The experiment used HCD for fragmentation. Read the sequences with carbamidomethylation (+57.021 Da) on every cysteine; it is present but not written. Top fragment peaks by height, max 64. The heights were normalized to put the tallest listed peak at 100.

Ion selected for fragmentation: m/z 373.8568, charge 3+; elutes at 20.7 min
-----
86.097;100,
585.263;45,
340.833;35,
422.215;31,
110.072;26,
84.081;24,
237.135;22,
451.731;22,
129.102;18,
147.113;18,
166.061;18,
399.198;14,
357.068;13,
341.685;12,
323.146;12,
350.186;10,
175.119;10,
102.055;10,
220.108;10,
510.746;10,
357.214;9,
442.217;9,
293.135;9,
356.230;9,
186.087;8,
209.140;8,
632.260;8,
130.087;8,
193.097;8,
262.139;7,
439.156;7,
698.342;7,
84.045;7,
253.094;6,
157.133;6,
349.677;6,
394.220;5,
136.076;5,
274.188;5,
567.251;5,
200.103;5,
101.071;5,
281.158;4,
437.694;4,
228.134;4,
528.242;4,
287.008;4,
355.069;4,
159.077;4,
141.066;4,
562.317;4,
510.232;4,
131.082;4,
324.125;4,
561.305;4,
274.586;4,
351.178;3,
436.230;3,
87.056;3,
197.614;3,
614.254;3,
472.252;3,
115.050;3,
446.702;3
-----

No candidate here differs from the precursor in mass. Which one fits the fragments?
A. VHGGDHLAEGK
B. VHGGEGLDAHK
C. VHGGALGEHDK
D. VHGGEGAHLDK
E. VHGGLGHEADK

C - VHGGALGEHDK.

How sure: confident
Labelled peaks:
- 147.11: y1
- 262.14: y2
- 399.20: y3
- 200.10: y3^2+
- 528.24: y4
- 585.26: y5
- 293.14: y5^2+
- 698.34: y6
- 349.68: y6^2+
- 442.22: y9^2+
- 510.75: y10^2+
- 340.83: y10^3+
- 237.14: b2
- 351.18: b4
- 422.22: b5
- 129.10: y1-H2O
- 130.09: y1-NH3
- 510.23: y4-H2O
- 567.25: y5-H2O
- 209.14: a2
- 394.22: a5
- 87.06: int. GG-CO
- 115.05: int. GG
- 186.09: int. GGA
- 253.09: int. HD
- 323.15: int. HGGA
- 439.16: int. GEHD
- 84.05: immonium E-H2O
- 84.08: immonium K-NH3
- 86.10: immonium L/I
- 102.06: immonium E
- 110.07: immonium H